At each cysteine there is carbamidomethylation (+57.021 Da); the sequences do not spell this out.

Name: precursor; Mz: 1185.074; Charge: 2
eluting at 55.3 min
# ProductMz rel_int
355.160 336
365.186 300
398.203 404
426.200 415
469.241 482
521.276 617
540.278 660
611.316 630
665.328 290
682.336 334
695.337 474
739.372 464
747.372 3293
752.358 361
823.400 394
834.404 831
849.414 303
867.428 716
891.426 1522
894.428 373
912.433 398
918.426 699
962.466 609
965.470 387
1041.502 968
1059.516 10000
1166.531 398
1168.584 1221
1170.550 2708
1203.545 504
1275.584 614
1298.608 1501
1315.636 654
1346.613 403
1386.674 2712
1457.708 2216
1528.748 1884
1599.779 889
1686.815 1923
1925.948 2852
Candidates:
* AAETAPAASAAAAQQPAGSPEGVMSK [99%]
Modified residues: none
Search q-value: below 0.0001
Protein: G1 to S phase transition protein, putative (BN1205_011620, B9QIG0)
Protein positions: 102-127
Neutral mass: 2368.133 Da
Residues the ladder does not order: A1-A5, P6-A8, P20-E21, G22-V23, M24-K26
Ions assigned: 355.16 = b4-18 | 365.19 = y3 | 398.20 = int(PAASA) | 426.20 = b5-18 | 469.24 = int(PAASAA) | 521.28 = y5 | 665.33 = b8-18 | 747.37 = y7 | 752.36 = b9-18 | 823.40 = b10-18 | 834.40 = y8 | 891.43 = y9 | 894.43 = b11-18 | 962.47 = y10 | 965.47 = b12-18 | 1041.50 = y11-18 | 1059.52 = y11 | 1170.55 = y12-17 | 1298.61 = y13-17 | 1315.64 = y13 | 1386.67 = y14 | 1457.71 = y15 | 1528.75 = y16 | 1599.78 = y17 | 1686.82 = y18 | 1925.95 = y21

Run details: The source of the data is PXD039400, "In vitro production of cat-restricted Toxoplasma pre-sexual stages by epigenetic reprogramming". The study's record names Homo sapiens and Toxoplasma gondii RH. The study tests whether the transcription factors AP2XII-1 and AP2XI-2 repress merozoite genes in Toxoplasma tachyzoites. Human fibroblasts were infected with an RH strain in which both factors carry auxin-inducible degrons. The cells were treated with indole-3-acetic acid for 24, 32 or 48 h or mock-treated, and whole-proteome changes were measured in three biological replicates per condition. Conditions of this sample: strain: RH AP2XII-1 mAID / AP2XI-2 mAID; material: infected human foreskin fibroblast cells; genotype: AP2XII-1 and AP2XI-2 conditional double knockdown (auxin-inducible degron); treatment: indole-3-acetic acid (AP2 depletion); time: 48 h; medium: DMEM with 10% fetal bovine serum. Proteolysis: trypsin. The experiment used Q Exactive HF as its mass spectrometer.